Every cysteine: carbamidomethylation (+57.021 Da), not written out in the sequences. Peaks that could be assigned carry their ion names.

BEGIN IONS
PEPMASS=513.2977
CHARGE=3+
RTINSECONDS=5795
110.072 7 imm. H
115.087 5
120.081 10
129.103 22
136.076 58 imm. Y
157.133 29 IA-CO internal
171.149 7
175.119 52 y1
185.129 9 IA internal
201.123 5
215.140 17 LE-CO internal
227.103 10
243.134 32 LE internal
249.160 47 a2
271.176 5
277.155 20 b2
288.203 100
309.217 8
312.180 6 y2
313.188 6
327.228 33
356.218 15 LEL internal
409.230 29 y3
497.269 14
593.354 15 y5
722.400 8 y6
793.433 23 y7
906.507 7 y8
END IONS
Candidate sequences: {"LYLELIAEALPHR": 0.99}
Mods: none; Formula: C72H116N18O19; Theoretical neutral mass: 1536.8664 Da; Precursor mass error: +3.2 ppm; Protein match: CheW-like domain-containing protein (MXAN_4462, Q1D3Z0); Location: 117-129; Observed mass: 1536.871 Da; Residues whose order the peaks leave open: L1-Y2, L3-L5, A9-L10

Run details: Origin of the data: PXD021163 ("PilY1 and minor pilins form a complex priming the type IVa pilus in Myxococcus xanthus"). Sample origin: Myxococcus xanthus DK 1622. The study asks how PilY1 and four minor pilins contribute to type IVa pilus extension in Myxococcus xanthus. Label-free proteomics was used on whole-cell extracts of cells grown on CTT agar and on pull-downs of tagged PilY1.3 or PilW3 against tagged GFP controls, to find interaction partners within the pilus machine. Digestion was done with trypsin. Instrument | Q Exactive.